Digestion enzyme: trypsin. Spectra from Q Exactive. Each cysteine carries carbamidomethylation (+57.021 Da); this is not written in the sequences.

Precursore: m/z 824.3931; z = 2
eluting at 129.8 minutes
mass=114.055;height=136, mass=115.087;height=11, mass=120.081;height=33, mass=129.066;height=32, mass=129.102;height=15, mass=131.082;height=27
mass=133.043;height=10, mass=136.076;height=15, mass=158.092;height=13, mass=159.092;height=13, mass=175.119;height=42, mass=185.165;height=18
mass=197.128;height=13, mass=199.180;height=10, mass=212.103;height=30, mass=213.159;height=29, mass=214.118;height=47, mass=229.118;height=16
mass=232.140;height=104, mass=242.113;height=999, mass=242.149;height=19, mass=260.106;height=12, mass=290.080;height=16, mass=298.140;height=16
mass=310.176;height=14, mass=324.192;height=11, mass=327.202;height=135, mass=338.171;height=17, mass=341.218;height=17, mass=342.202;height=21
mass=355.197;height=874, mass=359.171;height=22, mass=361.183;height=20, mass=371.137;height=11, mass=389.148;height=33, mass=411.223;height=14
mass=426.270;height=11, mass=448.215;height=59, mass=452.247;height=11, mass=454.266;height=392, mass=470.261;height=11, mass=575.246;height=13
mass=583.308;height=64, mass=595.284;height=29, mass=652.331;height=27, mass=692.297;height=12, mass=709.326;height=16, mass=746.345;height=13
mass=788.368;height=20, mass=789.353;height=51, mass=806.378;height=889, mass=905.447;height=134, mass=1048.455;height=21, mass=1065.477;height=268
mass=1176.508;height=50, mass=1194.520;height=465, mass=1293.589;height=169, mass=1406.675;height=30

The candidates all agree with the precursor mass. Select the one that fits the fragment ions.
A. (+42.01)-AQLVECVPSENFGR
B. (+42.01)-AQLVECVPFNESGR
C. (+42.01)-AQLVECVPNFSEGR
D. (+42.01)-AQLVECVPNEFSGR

Candidate C, (+42.01)-AQLVECVPNFSEGR.

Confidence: 99%
What each peak is: b1 (114.06) | imm. F (120.08) | imm. C(cam) (133.04) | y1-17 (158.09) | y1 (175.12) | LV-28 internal (185.17) | VP internal (197.13) | PN internal (212.10) | LV internal (213.16) | a2 (214.12) | VE internal (229.12) | y2 (232.14) | b2 (242.11) | QL internal (242.15) | CV internal (260.11) | EC internal (290.08) | LVE-18 internal (324.19) | a3 (327.20) | b3-17 (338.17) | QLV internal (341.22) | LVE internal (342.20) | b3 (355.20) | PNF internal (359.17) | y3 (361.18) | VEC-18 internal (371.14) | VEC internal (389.15) | a4 (426.27) | y4 (448.22) | b4 (454.27) | QLVE internal (470.26) | PNFSE internal (575.25) | b5 (583.31) | y5 (595.28) | y6-17 (692.30) | y6 (709.33) | y7-18 (788.37) | y7-17 (789.35) | y7 (806.38) | y8 (905.45) | y9-17 (1048.46) | y9 (1065.48) | y10-18 (1176.51) | y10 (1194.52) | y11 (1293.59) | y12 (1406.68)